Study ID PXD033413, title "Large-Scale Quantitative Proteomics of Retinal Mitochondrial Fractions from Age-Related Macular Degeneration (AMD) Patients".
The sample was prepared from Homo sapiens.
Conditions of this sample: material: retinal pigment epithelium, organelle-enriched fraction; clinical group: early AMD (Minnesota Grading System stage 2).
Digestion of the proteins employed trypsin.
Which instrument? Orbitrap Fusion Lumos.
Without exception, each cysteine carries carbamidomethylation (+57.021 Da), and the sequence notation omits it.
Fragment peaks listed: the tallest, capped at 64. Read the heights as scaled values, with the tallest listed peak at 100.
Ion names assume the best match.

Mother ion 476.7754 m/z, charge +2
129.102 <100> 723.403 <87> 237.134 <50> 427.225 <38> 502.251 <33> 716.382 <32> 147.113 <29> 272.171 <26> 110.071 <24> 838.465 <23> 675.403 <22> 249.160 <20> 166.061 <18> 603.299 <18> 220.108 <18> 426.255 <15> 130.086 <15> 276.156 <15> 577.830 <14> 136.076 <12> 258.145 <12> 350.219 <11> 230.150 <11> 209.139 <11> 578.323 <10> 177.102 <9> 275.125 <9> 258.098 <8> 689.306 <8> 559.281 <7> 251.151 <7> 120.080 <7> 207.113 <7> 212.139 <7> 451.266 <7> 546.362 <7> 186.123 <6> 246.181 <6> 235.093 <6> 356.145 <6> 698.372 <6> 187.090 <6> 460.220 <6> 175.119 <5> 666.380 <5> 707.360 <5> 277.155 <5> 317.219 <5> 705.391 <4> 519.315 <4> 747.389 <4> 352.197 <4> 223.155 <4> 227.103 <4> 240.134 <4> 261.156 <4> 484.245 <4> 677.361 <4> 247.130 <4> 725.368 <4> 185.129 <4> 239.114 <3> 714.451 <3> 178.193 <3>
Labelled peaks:
147.113 y1
246.181 y2
317.219 y3
519.315 y5
666.380 y6
723.403 y7
426.255 y8++
230.150 b2
129.102 y1-H2O
130.086 y1-NH3
251.151 y5-H2O++
705.391 y7-H2O
212.139 b2-H2O
120.080 imm F
Possible sequences:
1. TKGFTTAVK (high)
Formula: C43H73N11O13 | Calculated monoisotopic mass: 951.5389 Da | Matched intensity: 35% | Backbone bonds with an ion: 7 of 8 | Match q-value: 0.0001 | Protein match: 1-acyl-sn-glycerol-3-phosphate acyltransferase gamma (AGPAT3, Q9NRZ7) | Residues: 208-216 | Protein's organism: Homo sapiens | Order not shown by the fragments: none